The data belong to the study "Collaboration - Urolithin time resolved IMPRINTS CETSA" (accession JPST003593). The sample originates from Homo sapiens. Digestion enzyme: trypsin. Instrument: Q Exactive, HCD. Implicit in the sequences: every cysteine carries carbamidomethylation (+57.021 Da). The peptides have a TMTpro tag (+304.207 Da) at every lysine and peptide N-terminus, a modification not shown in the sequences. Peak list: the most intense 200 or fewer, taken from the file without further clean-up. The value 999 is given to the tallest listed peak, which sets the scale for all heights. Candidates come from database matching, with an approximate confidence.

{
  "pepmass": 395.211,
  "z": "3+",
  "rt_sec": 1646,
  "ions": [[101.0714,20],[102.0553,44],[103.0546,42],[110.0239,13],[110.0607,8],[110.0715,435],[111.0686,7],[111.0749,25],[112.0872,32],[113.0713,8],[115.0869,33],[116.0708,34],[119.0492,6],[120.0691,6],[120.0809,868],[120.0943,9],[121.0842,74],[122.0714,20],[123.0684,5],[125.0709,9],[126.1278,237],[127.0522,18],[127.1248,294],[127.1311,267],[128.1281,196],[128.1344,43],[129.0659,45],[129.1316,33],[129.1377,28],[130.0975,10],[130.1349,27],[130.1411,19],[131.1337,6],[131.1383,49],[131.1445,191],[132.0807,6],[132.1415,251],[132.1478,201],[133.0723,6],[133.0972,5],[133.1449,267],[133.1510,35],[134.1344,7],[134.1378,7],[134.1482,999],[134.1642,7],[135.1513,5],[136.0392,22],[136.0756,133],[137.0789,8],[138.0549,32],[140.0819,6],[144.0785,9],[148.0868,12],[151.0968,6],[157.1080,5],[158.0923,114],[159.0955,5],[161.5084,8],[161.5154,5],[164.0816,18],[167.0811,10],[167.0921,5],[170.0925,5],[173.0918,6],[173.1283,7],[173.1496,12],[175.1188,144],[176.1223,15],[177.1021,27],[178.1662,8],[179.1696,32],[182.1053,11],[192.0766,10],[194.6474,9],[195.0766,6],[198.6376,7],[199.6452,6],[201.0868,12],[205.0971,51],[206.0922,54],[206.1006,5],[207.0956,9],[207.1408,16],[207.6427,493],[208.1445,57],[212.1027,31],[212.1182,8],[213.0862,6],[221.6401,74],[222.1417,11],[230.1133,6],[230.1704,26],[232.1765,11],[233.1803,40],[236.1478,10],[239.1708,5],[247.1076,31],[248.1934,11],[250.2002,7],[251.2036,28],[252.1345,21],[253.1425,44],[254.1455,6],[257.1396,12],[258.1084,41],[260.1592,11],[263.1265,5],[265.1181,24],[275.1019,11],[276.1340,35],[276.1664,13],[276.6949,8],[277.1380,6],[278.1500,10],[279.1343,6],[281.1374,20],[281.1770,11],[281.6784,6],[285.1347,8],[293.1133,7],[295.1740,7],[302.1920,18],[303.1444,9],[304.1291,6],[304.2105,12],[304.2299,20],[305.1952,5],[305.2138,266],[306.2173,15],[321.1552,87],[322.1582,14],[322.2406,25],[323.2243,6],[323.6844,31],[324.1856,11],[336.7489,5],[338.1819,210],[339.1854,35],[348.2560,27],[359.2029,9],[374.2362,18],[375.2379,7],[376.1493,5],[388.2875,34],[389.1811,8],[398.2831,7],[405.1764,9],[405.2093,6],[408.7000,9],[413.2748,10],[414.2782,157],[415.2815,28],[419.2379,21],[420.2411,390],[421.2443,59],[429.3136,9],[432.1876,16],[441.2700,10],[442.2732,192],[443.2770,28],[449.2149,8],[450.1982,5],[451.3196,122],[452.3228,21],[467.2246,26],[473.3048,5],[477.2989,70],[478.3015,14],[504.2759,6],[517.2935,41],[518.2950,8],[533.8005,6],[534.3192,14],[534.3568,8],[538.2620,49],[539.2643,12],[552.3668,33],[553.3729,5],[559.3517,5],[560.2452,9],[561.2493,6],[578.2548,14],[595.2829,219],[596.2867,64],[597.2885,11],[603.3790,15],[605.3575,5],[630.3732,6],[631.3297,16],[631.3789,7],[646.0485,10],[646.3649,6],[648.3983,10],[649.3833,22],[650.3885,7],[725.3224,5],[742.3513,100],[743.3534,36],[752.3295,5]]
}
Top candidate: HFGAEYR
Confidence in the match: near certain
PTMs: only the fixed ones; Chemical formula: C48[13C]7H79N13[15N]2O14; Calculated monoisotopic mass: 1182.6106 Da; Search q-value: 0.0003; Protein match: Thymidylate synthase (TYMS, P04818); Species: Homo sapiens; Residues the ladder does not order: none
Matched peaks:
134.1482  reporter
120.0809  immonium F
110.0715  immonium H
127.1248  reporter
127.1311  reporter
133.1449  reporter
305.2138  cleaved tag
132.1415  reporter
126.1278  reporter
595.2829  y5+
338.1819  y2+
132.1478  reporter
128.1281  reporter
442.2732  b1+
131.1445  reporter
414.2782  a1+
175.1188  y1+
136.0756  immonium Y
158.0923  y1-NH3+
742.3513  y6+
321.1552  y2-NH3+
121.0842  immonium F 13C
221.6401  b1++
596.2867  y5+ 13C
205.0971  internal FG
131.1383  reporter
538.2620  y4+
129.0659  internal GA
102.0553  immonium E
128.1344  reporter
258.1084  internal GAE
743.3534  y6+ 13C
276.1340  internal FGA
133.1510  reporter
339.1854  y2+ 13C
129.1316  reporter
112.0872  immonium R-NH3
323.6844  b3++
129.1377  reporter
443.2770  b1+ 13C
415.2815  a1+ 13C
130.1349  reporter
177.1021  internal FG-CO
467.2246  y3+
111.0749  immonium H 13C
265.1181  internal EY-CO
101.0714  internal GA-CO
130.1411  reporter
306.2173  cleaved tag 13C
176.1223  y1+ 13C
322.1582  y2-NH3+ 13C
578.2548  y5-NH3+
539.2643  y4+ 13C
201.0868  internal AE
222.1417  b1++ 13C
597.2885  y5+ 13C2
324.1856  b3++ 13C
275.1019  internal EY-H2O
359.2029  b4++
405.1764  internal FGAE
449.2149  y3-H2O+
137.0789  immonium Y 13C
295.1740  b2++
293.1133  internal EY
646.3649  b3+
131.1337  reporter
277.1380  internal FGA 13C
173.0918  internal AE-CO
135.1513  reporter
157.1080  y1-H2O+
206.1006  internal FG 13C
450.1982  y3-NH3+
725.3224  y6-NH3+
159.0955  y1-NH3+ 13C